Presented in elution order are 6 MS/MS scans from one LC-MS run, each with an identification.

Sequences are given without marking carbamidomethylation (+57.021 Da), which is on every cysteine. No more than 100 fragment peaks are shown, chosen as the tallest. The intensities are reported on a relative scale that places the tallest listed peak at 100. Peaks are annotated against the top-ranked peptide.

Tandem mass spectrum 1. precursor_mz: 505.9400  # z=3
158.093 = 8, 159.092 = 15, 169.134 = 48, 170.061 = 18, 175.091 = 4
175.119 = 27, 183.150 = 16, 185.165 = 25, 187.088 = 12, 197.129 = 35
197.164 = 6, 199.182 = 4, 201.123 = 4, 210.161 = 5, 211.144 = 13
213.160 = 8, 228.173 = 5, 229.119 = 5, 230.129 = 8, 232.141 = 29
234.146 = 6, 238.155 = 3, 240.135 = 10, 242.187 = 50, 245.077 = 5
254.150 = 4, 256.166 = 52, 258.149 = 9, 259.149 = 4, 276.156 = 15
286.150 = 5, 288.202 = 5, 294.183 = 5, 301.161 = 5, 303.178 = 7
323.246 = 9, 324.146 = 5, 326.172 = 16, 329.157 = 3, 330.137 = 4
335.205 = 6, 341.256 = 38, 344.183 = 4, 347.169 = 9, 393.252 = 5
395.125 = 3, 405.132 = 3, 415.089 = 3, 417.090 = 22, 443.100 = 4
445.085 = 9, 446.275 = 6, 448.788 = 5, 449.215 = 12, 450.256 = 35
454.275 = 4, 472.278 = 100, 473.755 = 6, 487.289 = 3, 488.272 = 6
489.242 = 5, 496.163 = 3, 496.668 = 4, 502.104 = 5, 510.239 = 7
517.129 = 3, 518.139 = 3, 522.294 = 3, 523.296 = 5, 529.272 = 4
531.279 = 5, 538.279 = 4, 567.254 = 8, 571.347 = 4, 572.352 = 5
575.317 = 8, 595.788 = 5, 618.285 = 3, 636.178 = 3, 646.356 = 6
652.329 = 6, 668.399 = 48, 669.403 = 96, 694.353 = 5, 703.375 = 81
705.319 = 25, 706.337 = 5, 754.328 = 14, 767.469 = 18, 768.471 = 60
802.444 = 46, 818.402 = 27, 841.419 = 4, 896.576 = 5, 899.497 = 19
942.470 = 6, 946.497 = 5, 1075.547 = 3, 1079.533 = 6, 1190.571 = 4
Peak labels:
- 175.119: y1
- 818.402: y7
- 705.319: y6
- 185.165: a2
- 213.160: b2
- 158.093: y1-NH3
- 652.329: y11^2
- 473.755: y8^2
- 489.242: y4
- 286.150: y2-H2O
- 946.497: y8
- 595.788: y10^2
- 538.279: y9^2
- 1190.571: y10
- 529.272: y9-H2O^2
- 618.285: y5
- 1075.547: y9
Plausible peptides:
1. VLLDEKLSENAER (confidence 90%)
Probable second peptide in the scan: IPVGAETLGR, charge 2, m/z 506.79; its peaks: b2 211.144, y2 232.141, y4 446.275, y5 575.317, y6 646.356, y7 703.375, y8 802.444, y9 899.497

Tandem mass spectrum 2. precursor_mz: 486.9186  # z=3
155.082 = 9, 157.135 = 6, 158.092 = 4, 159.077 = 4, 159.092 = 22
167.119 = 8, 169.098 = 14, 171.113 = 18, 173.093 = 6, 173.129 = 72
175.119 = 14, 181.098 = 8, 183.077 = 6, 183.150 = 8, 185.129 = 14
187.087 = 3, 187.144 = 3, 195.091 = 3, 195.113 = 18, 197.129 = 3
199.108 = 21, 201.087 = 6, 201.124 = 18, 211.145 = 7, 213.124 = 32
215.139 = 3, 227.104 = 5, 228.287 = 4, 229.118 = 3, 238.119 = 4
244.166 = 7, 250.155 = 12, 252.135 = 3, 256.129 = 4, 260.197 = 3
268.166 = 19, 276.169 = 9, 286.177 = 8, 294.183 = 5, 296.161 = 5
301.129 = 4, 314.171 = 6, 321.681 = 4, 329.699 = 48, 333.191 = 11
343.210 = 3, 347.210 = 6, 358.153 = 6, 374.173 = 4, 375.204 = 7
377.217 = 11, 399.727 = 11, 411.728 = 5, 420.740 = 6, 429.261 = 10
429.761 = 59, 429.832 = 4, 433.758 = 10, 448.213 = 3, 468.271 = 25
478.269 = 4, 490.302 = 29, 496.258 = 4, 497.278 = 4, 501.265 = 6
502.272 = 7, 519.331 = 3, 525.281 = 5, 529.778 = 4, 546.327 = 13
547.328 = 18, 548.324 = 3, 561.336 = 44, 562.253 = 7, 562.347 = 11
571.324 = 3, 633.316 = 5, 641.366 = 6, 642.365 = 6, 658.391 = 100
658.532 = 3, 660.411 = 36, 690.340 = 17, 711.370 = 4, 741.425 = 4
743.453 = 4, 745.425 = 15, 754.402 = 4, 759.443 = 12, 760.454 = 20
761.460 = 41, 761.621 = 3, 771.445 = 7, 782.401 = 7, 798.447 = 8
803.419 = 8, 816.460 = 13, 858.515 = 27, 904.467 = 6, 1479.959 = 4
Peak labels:
- 173.129: a2
- 159.092: W immonium
- 201.124: b2
- 690.340: y5
- 333.191: y2
- 803.419: y6
- 501.265: y8^2
- 904.467: y7
- 633.316: y4
- 496.258: y3
- 529.778: y9^2
Plausible peptides:
1. TVEAGPTLGHYWK (confidence 90%)

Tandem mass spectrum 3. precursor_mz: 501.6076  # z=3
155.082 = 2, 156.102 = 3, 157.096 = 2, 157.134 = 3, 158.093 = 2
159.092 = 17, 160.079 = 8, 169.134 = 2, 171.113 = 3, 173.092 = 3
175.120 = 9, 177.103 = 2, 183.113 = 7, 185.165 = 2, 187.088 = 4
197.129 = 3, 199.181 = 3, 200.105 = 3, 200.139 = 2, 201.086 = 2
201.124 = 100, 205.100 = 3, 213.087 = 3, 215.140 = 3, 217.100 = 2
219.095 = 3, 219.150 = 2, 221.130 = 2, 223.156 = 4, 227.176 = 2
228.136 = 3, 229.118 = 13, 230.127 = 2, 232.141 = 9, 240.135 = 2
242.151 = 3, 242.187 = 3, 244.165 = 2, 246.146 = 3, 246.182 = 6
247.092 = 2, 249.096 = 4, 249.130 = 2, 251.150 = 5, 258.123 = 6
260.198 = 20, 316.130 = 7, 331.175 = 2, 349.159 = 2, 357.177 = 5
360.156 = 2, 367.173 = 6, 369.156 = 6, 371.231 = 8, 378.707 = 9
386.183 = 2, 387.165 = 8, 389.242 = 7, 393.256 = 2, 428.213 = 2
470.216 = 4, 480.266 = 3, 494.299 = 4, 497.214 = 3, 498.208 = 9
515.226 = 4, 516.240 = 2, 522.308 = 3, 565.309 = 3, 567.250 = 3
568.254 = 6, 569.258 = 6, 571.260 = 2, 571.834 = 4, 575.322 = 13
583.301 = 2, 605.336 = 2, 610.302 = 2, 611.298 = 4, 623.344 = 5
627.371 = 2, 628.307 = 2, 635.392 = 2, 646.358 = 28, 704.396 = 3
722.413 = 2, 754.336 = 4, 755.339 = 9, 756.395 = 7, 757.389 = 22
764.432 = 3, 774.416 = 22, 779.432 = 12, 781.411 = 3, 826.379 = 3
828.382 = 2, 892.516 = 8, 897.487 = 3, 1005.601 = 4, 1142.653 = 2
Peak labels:
- 779.432: y7
- 892.516: y8
- 246.182: y2
- 623.344: y5
- 611.298: b5
- 1005.601: y9
- 494.299: y4
- 571.834: y10^2
- 704.396: y6-H2O
- 205.100: a2
- 781.411: b7
- 197.129: y3^2
- 583.301: a5
- 1142.653: y10
- 605.336: y5-H2O
- 722.413: y6
Plausible peptides:
1. MTQHLLGVETFVK (confidence 90%)

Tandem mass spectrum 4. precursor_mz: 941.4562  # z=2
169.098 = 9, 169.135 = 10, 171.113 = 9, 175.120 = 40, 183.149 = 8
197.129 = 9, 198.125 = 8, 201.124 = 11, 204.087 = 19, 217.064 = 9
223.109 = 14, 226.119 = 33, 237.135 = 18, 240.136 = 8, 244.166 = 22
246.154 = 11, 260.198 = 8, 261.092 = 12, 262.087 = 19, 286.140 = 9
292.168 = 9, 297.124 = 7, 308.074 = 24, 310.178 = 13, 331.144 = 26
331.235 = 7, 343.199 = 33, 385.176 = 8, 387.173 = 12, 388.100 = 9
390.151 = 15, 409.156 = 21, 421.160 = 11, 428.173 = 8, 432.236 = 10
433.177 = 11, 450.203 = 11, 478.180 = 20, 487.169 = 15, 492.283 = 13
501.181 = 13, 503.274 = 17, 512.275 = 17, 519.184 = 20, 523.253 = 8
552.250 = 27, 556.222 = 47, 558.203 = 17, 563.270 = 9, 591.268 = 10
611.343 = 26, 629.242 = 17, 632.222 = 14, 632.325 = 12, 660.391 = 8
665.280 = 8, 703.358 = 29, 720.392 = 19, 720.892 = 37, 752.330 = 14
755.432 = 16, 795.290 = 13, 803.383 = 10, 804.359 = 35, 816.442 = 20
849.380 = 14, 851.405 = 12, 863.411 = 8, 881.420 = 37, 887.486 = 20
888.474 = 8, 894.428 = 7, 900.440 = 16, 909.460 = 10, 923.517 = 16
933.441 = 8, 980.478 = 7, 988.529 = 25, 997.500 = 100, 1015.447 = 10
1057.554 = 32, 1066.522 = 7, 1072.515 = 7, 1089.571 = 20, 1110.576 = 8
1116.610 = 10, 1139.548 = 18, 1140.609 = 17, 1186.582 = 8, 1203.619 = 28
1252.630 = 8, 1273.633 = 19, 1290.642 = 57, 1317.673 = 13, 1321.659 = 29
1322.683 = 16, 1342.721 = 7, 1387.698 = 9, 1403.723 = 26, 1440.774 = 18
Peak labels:
- 1290.642: y12
- 175.120: y1
- 703.358: y6
- 1203.619: y11
- 331.144: b3
- 1403.723: y13
- 988.529: y9
- 478.180: b4
- 816.442: y7
- 887.486: y8
- 1089.571: y10
- 1273.633: y12-NH3
- 503.274: y4
- 632.325: y5
- 421.160: internal CM[+15.9949]L
- 246.154: y2
- 591.268: b5
- 432.236: y3
- 171.113: b2
- 563.270: a5
- 1186.582: y11-NH3
Plausible peptides:
1. AVCM[+15.9949]LSNTTAIAEAWAR as its M+1 isotope (confidence 90%)

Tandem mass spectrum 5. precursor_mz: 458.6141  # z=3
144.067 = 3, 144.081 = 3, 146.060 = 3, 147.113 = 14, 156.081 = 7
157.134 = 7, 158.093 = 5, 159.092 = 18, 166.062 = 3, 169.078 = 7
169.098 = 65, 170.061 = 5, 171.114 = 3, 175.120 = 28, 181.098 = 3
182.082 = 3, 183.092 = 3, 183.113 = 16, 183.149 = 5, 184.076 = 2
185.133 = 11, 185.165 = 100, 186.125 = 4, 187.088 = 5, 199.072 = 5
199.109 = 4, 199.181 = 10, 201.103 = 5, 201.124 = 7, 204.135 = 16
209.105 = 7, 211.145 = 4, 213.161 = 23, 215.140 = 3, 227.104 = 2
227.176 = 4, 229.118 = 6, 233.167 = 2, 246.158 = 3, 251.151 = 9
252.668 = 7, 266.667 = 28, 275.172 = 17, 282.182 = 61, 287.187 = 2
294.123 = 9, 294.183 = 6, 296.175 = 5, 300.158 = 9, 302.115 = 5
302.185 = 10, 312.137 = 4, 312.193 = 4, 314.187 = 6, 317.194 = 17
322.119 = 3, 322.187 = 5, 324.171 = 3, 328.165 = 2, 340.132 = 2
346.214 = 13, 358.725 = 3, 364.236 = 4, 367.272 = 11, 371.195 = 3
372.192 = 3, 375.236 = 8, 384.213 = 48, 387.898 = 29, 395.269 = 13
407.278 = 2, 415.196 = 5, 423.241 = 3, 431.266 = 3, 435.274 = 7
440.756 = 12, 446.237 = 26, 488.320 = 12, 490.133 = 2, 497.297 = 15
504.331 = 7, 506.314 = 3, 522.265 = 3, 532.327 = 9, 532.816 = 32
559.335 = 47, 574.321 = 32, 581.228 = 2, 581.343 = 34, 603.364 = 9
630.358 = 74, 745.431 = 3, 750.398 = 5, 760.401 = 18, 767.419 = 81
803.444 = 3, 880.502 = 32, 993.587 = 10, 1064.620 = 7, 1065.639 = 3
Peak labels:
- 185.165: a2
- 767.419: y7
- 630.358: y6
- 169.098: internal PA
- 282.182: internal LPA
- 384.213: y7^2
- 581.343: y11^2
- 880.502: y8
- 532.816: y10^2
- 387.898: y11^3
- 175.120: y1
- 446.237: y4
- 213.161: b2
- 317.194: y3
- 497.297: y9^2
- 395.269: internal LPAL
- 440.756: y8^2
- 199.181: internal LL-CO
- 993.587: y9
- 532.327: internal PALLH
- 251.151: internal LH
- 603.364: internal PALLHA
- 209.105: internal HA
- 435.274: internal ALLH
- 1064.620: y10
- 183.149: internal LP-CO
- 322.187: internal LHA
- 158.093: y1-NH3
- 750.398: y7-NH3
- 211.145: internal LP
- 364.236: internal LLH
- 227.176: internal LL
- 246.158: y2
Plausible peptides:
1. VLPALLHALEAAR (confidence 99%)

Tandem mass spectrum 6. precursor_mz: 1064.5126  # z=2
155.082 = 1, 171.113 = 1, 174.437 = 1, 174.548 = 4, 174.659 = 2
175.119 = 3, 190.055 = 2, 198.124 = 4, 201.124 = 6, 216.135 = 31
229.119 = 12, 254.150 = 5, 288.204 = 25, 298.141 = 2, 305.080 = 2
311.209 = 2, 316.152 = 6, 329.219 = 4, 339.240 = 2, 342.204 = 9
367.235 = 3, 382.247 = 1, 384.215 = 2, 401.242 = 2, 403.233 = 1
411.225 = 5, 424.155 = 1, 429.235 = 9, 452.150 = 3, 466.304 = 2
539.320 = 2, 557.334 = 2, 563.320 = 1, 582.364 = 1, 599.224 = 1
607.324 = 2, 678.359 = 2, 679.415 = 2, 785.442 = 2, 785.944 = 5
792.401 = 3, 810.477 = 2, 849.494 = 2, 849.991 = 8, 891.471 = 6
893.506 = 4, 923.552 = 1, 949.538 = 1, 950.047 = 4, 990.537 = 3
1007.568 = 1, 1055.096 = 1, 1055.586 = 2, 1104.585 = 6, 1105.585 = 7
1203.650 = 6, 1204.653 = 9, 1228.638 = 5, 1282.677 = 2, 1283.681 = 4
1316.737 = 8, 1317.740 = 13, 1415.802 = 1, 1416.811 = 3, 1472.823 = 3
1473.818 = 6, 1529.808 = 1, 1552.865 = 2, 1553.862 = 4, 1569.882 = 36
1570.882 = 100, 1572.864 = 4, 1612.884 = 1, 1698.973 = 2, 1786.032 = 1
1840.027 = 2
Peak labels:
- 201.124: y2-NH3
- 1228.638: y11
- 452.150: b3
- 305.080: b2
- 190.055: b1
- 599.224: b4
- 424.155: a3
- 1529.808: y14
- 403.233: y4
Plausible peptides:
1. [+42.0106]-M[+15.9949]DFFTSIPTHIDYVGQAK (confidence 90%)
Probable second peptide in the scan: IDLSKPGVIVNVVNAGFDLR, charge 2, m/z 1063.60; its peaks: y1 175.119, b2 229.119, y2 288.204, b3 342.204, b4 429.235, b5 557.334, y5 607.324, y6 678.359, y7 792.401, b8 810.477, y8 891.471, y9 990.537, y10 1104.585, y11 1203.650, y12 1316.737, y13 1415.802, y14 1472.823, y15 1569.882

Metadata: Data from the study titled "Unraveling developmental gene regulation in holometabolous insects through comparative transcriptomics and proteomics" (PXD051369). The sample under study is from Bombyx mori. Conditions of this sample: material: whole animal; time: pupa, day 3 post-pupation; stage: pupa. Digestion: trypsin. Acquired on Orbitrap Exploris 480 with HCD.